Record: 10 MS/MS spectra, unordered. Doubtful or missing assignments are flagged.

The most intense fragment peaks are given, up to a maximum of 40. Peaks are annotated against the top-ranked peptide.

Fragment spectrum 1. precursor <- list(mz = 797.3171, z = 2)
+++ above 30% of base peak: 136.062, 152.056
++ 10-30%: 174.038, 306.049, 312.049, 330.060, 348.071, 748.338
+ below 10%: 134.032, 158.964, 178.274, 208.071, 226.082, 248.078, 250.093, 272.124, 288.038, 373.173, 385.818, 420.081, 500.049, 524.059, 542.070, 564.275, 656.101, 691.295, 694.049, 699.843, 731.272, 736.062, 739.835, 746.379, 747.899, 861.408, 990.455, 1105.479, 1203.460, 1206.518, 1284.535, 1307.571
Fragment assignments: 564.275 is y(5), 731.272 is y(6), 1203.460 is y(10), 746.379 is y(7)-H3PO4, 861.408 is y(8)-H3PO4, 990.455 is y(9)-H3PO4, 1105.479 is y(10)-H3PO4, 1206.518 is y(11)-H3PO4, 1307.571 is y(12)-H3PO4, 272.124 is b(3)-H2O, 373.173 is b(4)-H2O, 748.338 is p-H3PO4²⁺
Leading candidate: STTTDEDLS(ph)SSQSR
Posterior probability: 0.80
Could also be: STTTDEDLSSSQS(ph)R (0.05); STTTDEDLSSS(ph)QSR (0.05)

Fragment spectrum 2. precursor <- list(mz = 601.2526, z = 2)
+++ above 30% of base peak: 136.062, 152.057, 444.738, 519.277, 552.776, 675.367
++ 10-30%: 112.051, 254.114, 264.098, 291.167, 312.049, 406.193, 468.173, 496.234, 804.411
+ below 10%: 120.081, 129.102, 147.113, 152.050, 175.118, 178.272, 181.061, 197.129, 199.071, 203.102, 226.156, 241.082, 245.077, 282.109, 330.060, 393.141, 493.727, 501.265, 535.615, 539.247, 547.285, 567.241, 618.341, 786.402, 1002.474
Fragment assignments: 147.113 is y(1), 291.167 is y(3), 406.193 is y(4), 519.277 is y(5), 618.341 is y(6), 675.367 is y(7), 804.411 is y(8), 129.102 is y(1)-H2O, 501.265 is y(5)-H2O, 786.402 is y(8)-H2O, 199.071 is b(2)-H3PO4
Leading candidate: ES(ph)TEGVLDGSK
Posterior probability: 0.85
Could also be: EST(ph)EGVLDGSK (0.10)

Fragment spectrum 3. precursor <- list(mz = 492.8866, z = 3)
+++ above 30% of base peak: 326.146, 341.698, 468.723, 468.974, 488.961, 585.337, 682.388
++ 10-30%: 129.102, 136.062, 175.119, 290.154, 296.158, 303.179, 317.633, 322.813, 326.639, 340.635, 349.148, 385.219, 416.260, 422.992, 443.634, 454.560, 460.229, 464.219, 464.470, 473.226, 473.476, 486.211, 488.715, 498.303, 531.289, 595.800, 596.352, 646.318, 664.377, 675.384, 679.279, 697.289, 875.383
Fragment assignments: 385.219 is y(3), 498.303 is y(4), 585.337 is y(5), 682.388 is y(6), 341.698 is y(6)²⁺, 326.146 is b(3), 129.102 is y(1)-H2O, 664.377 is y(6)-H2O, 595.800 is y(11)-H3PO4²⁺, 646.318 is y(12)-H3PO4²⁺, 697.289 is b(7)-H3PO4, 349.148 is b(7)-H3PO4²⁺, 460.229 is p-H3PO4³⁺
Leading candidate: STHSQSS(ph)PSLHTK
Posterior probability: 0.55
Could also be: STHSQS(ph)SPSLHTK (0.35); STHS(ph)QSSPSLHTK (0.05)

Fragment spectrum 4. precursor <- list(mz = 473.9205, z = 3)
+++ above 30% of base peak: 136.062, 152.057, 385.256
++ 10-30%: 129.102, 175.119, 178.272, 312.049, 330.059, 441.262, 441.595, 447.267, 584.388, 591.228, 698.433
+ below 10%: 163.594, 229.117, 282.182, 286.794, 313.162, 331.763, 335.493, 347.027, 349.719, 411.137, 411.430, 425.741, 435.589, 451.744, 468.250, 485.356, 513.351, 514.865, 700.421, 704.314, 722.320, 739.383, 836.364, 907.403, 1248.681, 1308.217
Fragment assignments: 175.119 is y(1), 385.256 is y(3), 513.351 is y(4), 584.388 is y(5), 698.433 is y(6), 349.719 is y(6)²⁺, 411.137 is b(3), 722.320 is b(6), 836.364 is b(7), 907.403 is b(8), 313.162 is b(3)-H3PO4, 591.228 is b(5)-H2O, 704.314 is b(6)-H2O, 441.262 is p-H3PO4³⁺, 468.250 is p-NH3³⁺, 441.595 is p-H3PO4³⁺+i
Leading candidate: SRS(ph)PTINAKPIR
Posterior probability: 0.85
Could also be: S(ph)RSPTINAKPIR (0.15)

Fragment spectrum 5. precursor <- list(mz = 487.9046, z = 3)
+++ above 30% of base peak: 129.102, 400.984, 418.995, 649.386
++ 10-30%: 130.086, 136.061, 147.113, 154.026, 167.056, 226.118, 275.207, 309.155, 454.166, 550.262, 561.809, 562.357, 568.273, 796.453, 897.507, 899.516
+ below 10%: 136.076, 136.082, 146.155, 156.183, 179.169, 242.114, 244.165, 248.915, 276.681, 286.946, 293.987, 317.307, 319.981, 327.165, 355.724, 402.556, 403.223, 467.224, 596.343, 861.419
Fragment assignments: 147.113 is y(1), 275.207 is y(2), 562.357 is y(5), 649.386 is y(6), 796.453 is y(7), 897.507 is y(8), 561.809 is y(10)²⁺, 129.102 is y(1)-H2O, 130.086 is y(1)-NH3, 242.114 is b(3)-H3PO4, 467.224 is b(5)-H3PO4, 568.273 is b(6)-H3PO4, 309.155 is PQT-H2O internal, 327.165 is PQT internal
Leading candidate: TGT(ph)PQTFSSSIKK
Posterior probability: 0.75
Could also be: T(ph)GTPQTFSSSIKK (0.25)

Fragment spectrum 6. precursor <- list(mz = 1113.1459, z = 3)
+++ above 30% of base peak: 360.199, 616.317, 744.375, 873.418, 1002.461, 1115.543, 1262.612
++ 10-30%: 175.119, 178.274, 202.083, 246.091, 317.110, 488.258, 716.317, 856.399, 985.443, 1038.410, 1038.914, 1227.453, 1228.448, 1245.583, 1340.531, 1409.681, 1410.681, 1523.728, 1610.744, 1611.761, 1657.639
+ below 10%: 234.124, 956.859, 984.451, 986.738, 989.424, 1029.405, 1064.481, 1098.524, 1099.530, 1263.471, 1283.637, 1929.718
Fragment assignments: 175.119 is y(1), 360.199 is y(3), 488.258 is y(4), 616.317 is y(5), 744.375 is y(6), 873.418 is y(7), 1002.461 is y(8), 1115.543 is y(9), 1262.612 is y(10), 1409.681 is y(11), 1523.728 is y(12), 1610.744 is y(13), 246.091 is b(2), 716.317 is b(6), 1227.453 is b(10), 1340.531 is b(11), 1038.410 is b(18)²⁺, 856.399 is y(7)-NH3, 984.451 is y(8)-H2O, 985.443 is y(8)-NH3, 1098.524 is y(9)-NH3, 1245.583 is y(10)-NH3, 989.424 is b(18)-H3PO4²⁺, 1029.405 is b(18)-H2O²⁺, 202.083 is SN internal, 317.110 is SND internal, 1038.914 is b(18)²⁺+i, 1099.530 is y(9)-NH3+i, 1410.681 is y(11)+i, 1611.761 is y(13)+i
Leading candidate: MNVAYHS(ph)TNELSNDASNFFLEEQQQGQR
Posterior probability: 0.60
Could also be: MNVAYHST(ph)NELSNDASNFFLEEQQQGQR (0.35)

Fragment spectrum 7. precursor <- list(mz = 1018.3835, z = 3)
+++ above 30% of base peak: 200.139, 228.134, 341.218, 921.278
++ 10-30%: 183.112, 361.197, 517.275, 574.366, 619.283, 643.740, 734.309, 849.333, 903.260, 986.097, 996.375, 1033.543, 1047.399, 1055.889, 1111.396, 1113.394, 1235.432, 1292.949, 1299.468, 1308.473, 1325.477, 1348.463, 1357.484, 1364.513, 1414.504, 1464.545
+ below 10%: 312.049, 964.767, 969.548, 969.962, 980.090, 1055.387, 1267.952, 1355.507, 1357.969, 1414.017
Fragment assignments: none
Leading candidate: no reliable match

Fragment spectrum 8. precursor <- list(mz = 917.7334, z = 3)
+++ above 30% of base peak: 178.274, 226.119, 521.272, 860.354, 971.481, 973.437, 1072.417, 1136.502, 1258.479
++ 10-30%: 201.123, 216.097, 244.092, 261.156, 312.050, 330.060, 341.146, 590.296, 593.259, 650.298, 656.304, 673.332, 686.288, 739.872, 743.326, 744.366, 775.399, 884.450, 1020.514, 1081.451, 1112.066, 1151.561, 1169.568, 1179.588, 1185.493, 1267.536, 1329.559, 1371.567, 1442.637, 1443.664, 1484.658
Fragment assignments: none
Leading candidate: no reliable match

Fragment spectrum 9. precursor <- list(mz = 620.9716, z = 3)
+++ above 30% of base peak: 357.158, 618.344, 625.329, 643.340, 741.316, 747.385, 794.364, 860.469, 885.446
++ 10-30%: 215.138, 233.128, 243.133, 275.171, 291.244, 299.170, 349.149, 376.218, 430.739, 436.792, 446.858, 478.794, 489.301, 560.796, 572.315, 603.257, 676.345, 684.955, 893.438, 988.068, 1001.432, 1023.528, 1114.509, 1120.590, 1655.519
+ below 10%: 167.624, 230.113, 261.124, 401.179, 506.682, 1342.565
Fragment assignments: 275.171 is y(2), 376.218 is y(3), 489.301 is y(4), 618.344 is y(5), 747.385 is y(6), 860.469 is y(7), 430.739 is y(7)²⁺, 1023.528 is y(8), 1120.590 is y(9), 560.796 is y(9)²⁺, 741.316 is b(7), 1001.432 is b(9), 1114.509 is b(10), 299.170 is b(3)-H3PO4, 643.340 is b(7)-H3PO4, 215.138 is LT internal, 230.113 is TQ internal, 233.128 is PY-CO internal, 243.133 is LE internal, 261.124 is PY internal
Leading candidate: KS(ph)TVSSAPYLEELTQK
Posterior probability: 0.40
Could also be: KSTVS(ph)SAPYLEELTQK (0.30); KST(ph)VSSAPYLEELTQK (0.15); KSTVSS(ph)APYLEELTQK (0.15)

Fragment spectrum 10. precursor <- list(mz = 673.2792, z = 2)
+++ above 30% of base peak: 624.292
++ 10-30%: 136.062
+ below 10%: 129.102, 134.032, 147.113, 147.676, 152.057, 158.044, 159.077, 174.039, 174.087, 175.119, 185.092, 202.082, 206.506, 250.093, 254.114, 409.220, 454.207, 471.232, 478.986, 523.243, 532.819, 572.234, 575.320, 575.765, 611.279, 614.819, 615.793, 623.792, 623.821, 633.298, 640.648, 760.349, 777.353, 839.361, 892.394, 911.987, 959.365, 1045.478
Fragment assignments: none
Leading candidate: not identified

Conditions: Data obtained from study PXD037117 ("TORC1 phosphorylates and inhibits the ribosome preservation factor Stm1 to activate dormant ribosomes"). The study covers Saccharomyces cerevisiae and Homo sapiens. MS/MS acquired on Orbitrap Fusion Lumos.